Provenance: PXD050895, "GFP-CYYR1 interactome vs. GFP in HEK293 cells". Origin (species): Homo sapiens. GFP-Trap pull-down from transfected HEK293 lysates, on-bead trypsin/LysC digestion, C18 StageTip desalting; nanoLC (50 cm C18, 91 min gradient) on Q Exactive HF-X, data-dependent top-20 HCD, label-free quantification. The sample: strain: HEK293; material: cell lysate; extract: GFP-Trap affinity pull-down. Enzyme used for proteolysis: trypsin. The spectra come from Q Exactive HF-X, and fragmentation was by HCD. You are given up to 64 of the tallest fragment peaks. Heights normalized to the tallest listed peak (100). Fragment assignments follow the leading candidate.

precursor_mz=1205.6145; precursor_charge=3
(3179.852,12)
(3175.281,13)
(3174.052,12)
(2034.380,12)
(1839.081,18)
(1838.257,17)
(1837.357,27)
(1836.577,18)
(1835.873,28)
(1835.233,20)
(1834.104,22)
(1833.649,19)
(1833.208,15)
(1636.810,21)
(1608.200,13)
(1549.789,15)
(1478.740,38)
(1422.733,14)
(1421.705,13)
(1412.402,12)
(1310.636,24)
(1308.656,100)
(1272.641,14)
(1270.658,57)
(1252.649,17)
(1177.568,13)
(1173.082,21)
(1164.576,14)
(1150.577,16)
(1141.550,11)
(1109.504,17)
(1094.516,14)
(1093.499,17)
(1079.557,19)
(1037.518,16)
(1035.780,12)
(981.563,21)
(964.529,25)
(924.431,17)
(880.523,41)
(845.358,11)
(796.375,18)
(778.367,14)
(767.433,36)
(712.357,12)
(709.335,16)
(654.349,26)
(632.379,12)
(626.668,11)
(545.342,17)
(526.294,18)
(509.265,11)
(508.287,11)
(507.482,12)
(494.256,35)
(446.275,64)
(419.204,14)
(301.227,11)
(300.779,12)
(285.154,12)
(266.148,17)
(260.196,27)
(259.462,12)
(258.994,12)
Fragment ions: 260.196 y2, 266.148 PPA internal, 285.154 b3, 446.275 y3, 494.256 PPALD internal, 508.287 b6-H2O, 509.265 b6-NH3, 526.294 b6, 545.342 y4, 632.379 y5, 654.349 b7, 767.433 b8, 880.523 b9, 964.529 y8, 981.563 b10, 1079.557 y9, 1150.577 y10, 1164.576 y23-NH3(2+), 1173.082 y23(2+), 1252.649 b13-H2O, 1270.658 b13, 1308.656 y12, 1421.705 y13, 1478.740 y14, 1549.789 y15, 1636.810 y16
What it could be: {"VGQAGLQLLTSSDPPALDSQSAGITGADANFSVWIK": "very high, 99%"}
Error: -1.3 ppm
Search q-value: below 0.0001
From protein: Protein SGT1 homolog (SUGT1, Q9Y2Z0)
Order taken from the database: V1-Q3, A4-L6, S11-D13, P14-Q20, T25-G26, A29-F31, I35-K36